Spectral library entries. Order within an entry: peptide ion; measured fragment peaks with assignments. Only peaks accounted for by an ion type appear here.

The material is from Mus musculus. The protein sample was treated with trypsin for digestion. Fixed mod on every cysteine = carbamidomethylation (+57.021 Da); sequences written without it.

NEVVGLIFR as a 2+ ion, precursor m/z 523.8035
84.045	13	imm(E-H2O)
86.097	100	imm(L/I)
87.056	7	a1
102.055	14	imm(E)
112.087	3	imm(R-NH3)
120.081	48	imm(F)
158.093	6	y1-NH3
175.119	18	y1
216.098	14	a2
226.082	6	b2-H2O
244.093	19	b2
270.182	5	internal VGL
284.196	4	internal GLI
305.161	10	y2-NH3
343.161	9	b3
605.381	14	y5
704.444	17	y6
803.511	7	y7
ID confidence: 99%

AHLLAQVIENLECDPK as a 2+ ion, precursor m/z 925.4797
129.102	24	y1-H2O
130.086	10	y1-NH3
147.113	18	y1
181.109	13	a2
200.103	10	internal AQ
209.104	100	b2
215.139	8	internal IE-CO
226.155	9	y2-H2O
228.133	8	internal QV
243.134	14	internal IE
244.166	50	y2
299.172	11	internal AQV
304.176	9	b3-H2O
313.188	6	internal LAQ
322.188	78	b3
339.166	5	internal IEN-H2O
357.175	9	internal IEN
435.271	11	b4
470.260	6	internal QVIE
506.310	8	b5
519.223	8	y4
634.363	9	b6
648.267	6	y5
733.436	8	b7
761.349	5	y6
ID confidence: 99%